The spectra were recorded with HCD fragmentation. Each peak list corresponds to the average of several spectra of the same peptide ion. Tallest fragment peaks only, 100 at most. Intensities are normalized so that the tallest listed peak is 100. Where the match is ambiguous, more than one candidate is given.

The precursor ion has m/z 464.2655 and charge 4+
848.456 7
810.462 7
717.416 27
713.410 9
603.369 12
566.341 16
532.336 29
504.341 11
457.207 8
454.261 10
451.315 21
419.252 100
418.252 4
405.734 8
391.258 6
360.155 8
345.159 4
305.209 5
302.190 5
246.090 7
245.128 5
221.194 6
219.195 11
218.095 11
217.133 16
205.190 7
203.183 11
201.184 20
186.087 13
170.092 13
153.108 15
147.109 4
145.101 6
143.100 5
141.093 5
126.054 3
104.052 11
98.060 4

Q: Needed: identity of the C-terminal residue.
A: K (lysine).

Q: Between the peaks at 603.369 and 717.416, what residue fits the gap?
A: The difference is 114.047, which corresponds to asparagine (N), residue mass 114.043.

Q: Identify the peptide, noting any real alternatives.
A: (+304.21)-NIANMVPPFDK(+304.21)
Posterior probability: 0.99

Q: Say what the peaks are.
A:
M immonium: 104.05
internal AN: 186.09
internal PF-CO: 217.13
internal NM-CO: 218.10
internal PF: 245.13
internal NM: 246.09
tag ion: 305.21
internal NMV: 345.16
internal PFD: 360.16
a1: 391.26
y4^2: 405.73
b1: 419.25
y1: 451.32
y5^2: 454.26
internal PPFD: 457.21
a2: 504.34
b2: 532.34
y2: 566.34
b3: 603.37
y3: 713.41
b4: 717.42
y4: 810.46
b5: 848.46

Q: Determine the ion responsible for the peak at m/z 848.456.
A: The peak at m/z 848.456 belongs to b5, i.e. the first 5 residues (NIANM), charge 1+.

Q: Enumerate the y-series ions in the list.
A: y1, y2, y3, y4 and y5.

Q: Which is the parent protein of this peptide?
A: Beta carbonic anhydrase 1, chloroplastic (BCA1, P27140), residues 190 to 200 (shared; other genes: 1).